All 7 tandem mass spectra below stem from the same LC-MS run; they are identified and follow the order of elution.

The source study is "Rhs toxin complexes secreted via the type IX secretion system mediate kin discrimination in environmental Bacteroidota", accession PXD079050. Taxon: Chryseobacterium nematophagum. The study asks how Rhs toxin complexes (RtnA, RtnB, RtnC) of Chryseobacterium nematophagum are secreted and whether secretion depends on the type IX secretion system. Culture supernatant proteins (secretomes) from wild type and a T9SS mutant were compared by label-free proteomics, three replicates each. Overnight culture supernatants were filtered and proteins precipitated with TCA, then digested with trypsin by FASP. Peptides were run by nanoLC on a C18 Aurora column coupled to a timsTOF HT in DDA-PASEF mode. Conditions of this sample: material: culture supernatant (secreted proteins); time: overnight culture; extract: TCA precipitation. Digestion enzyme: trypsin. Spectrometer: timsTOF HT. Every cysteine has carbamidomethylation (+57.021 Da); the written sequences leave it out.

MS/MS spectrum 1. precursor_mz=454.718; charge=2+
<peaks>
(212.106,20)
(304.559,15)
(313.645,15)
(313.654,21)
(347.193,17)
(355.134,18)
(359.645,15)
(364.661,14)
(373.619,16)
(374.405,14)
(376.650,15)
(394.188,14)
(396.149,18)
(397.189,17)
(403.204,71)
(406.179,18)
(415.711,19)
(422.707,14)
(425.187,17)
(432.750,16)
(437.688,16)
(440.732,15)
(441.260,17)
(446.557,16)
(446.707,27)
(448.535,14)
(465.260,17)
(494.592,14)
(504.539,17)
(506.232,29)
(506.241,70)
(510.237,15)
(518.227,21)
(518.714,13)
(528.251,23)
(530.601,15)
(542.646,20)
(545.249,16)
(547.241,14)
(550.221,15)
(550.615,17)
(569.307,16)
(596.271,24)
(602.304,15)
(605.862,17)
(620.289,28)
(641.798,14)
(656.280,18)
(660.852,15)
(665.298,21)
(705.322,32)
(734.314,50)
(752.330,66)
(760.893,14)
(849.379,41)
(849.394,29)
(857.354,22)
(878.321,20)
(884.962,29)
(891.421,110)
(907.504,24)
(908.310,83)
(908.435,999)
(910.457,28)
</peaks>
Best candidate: RSFDNNR - fairly confident
Assigned peaks: 908.44 is parent, 403.20 is y3, 752.33 is y6, 734.31 is b6, 506.23 is b4, 620.29 is b5, 518.23 is y4, 665.30 is y5

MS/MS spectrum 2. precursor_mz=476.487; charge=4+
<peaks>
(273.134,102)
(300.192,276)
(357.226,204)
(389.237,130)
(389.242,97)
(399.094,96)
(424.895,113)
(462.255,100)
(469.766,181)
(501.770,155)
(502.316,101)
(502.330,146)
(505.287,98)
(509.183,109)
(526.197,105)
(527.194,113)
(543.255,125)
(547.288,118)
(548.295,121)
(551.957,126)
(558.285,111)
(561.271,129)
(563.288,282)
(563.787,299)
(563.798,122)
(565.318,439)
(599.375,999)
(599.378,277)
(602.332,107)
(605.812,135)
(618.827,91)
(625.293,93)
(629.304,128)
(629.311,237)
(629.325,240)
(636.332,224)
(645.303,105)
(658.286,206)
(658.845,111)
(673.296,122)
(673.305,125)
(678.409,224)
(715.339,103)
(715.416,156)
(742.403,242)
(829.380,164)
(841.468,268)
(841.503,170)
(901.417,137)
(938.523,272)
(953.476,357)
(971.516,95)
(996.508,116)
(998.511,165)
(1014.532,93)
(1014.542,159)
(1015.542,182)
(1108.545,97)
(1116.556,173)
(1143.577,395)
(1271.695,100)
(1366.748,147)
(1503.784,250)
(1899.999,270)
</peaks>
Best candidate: GQTDKYHAPYIAHVM(ox)R - fairly confident
Assigned peaks: 938.52 is y8-64, 841.47 is y7-64, 742.40 is y6, 629.33 is y5, 678.41 is y6-64, 357.23 is y3-64, 469.77 is y8-64^2, 501.77 is y8^2, 901.42 is b8, 605.81 is y10^2, 629.30 is b11-17^2, 558.29 is y4

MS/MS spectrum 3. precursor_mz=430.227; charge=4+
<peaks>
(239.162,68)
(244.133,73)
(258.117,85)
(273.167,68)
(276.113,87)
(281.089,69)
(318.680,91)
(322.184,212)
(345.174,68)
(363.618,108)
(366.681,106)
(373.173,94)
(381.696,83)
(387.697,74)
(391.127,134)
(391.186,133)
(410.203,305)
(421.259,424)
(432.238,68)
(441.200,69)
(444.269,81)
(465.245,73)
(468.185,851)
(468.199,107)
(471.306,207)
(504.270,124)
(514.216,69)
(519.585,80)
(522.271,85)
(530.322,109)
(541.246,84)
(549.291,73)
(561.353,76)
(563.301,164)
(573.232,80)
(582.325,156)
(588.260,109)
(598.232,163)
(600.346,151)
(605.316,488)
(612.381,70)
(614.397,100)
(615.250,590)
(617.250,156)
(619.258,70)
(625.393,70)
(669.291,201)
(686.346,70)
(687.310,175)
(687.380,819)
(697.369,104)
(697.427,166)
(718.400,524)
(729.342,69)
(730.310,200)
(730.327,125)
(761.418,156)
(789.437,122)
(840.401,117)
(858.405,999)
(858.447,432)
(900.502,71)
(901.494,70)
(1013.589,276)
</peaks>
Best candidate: EFNGKELNVSEAKPR - fairly confident
Assigned peaks: 687.38 is y6, 1013.59 is y9, 471.31 is y4, 687.31 is b6-18, 563.30 is y10-17^2, 582.33 is y5-18, 600.35 is y5, 900.50 is y8

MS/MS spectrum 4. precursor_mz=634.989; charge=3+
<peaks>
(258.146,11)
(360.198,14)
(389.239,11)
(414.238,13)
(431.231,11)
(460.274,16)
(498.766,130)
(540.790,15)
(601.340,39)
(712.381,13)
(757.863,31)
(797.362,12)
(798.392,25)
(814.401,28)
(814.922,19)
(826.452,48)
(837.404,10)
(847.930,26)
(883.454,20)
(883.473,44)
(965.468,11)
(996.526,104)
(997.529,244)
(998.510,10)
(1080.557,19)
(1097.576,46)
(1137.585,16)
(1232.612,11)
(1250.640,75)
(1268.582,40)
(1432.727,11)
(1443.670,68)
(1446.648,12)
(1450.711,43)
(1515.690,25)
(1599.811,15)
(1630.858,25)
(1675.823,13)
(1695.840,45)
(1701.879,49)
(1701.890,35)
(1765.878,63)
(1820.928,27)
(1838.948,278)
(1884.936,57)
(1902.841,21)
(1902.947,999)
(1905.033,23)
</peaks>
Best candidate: HAVTRFPETM(ox)QEALEK - fairly confident
Assigned peaks: 1902.95 is parent, 1443.67 is b12, 1765.88 is y15, 1450.71 is b13-64, 1701.89 is y15-64, 757.86 is b13^2, 814.40 is b14^2, 847.93 is y14^2, 798.39 is y13^2, 883.45 is y15^2, 460.27 is y4, 712.38 is b6, 258.15 is y2-18, 389.24 is y3, 965.47 is y8

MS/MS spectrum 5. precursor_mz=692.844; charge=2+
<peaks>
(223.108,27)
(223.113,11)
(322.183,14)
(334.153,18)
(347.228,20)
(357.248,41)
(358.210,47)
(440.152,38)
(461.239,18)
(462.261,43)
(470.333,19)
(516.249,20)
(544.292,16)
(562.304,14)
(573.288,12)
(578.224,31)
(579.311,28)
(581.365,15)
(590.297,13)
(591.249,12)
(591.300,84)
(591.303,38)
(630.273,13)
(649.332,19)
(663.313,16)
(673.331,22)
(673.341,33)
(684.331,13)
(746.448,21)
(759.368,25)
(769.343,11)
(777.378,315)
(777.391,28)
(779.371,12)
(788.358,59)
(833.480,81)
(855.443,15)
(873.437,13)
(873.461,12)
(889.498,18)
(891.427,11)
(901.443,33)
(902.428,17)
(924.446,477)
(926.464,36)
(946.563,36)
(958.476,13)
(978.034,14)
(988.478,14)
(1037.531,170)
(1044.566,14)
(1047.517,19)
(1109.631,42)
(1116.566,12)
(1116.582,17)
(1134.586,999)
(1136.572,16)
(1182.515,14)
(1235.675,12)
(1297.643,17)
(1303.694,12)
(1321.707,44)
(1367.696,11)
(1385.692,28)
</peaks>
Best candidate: SYPLFWEDLSK - confident
Assigned peaks: 1134.59 is y9, 924.45 is y7, 777.38 is y6, 1037.53 is y8, 591.30 is y5, 788.36 is int PLFWED, 358.21 is int PLF, 462.26 is y4, 578.22 is int FWED, 223.11 is a2, 759.37 is y6-18, 673.33 is int PLFWE, 347.23 is y3, 649.33 is y10^2, 461.24 is b4, 334.15 is int FW, 1297.64 is y10, 544.29 is int PLFW, 684.33 is parent-17^2, 590.30 is b5-18, 1116.57 is y9-18, 573.29 is y5-18

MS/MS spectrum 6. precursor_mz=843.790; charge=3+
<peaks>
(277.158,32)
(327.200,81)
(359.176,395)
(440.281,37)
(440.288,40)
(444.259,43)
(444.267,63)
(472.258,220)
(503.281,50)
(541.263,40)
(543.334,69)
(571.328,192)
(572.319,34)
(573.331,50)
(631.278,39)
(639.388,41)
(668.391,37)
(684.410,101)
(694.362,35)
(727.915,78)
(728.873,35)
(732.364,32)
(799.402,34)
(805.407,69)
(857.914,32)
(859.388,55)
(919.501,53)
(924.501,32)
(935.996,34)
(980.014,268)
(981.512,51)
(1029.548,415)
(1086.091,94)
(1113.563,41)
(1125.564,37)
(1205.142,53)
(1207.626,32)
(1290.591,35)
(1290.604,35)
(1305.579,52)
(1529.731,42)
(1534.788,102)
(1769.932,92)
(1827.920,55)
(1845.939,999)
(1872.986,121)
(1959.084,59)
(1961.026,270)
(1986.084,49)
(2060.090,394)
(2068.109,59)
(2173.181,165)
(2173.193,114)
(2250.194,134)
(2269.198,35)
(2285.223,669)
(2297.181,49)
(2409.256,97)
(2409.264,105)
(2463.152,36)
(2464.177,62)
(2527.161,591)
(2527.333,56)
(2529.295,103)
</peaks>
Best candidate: MINIVLPVDFGDRSEQLVDAAVK - fairly confident
Assigned peaks: 1845.94 is y17, 2285.22 is y21, 1029.55 is y19^2, 359.18 is b3, 980.01 is y18^2, 472.26 is b4, 571.33 is b5, 1534.79 is y14, 684.41 is b6, 1086.09 is y20^2, 327.20 is int NIV, 543.33 is a5, 444.27 is a4, 1827.92 is y17-18, 503.28 is y5, 440.29 is int INIV, 694.36 is y13^2

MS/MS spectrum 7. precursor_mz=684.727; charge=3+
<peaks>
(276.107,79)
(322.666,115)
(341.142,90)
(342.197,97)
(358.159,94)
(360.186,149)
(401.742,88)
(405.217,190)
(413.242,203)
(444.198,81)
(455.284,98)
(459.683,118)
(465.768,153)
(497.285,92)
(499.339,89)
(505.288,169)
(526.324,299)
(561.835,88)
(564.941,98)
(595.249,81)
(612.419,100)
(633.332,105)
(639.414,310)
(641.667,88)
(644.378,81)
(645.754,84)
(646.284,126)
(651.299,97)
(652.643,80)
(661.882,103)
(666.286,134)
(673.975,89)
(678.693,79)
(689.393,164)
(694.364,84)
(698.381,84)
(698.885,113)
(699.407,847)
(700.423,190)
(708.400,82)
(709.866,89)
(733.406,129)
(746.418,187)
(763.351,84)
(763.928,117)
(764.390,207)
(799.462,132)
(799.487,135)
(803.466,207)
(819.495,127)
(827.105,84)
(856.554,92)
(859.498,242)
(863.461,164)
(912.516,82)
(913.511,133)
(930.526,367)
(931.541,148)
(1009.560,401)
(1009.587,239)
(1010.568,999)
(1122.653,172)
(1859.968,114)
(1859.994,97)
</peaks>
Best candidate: ALLDILYQIPNVPNELVK - fairly confident
Assigned peaks: 699.41 is y6, 1009.56 is y9, 930.53 is b8, 639.41 is b6, 526.32 is b5, 413.24 is b4, 405.22 is int LYQ, 1122.65 is y10, 505.29 is y9^2, 913.51 is b8-17, 763.93 is y13^2, 698.89 is y12-17^2, 455.28 is int LLDI, 561.84 is y10^2, 698.38 is y12-18^2, 912.52 is y8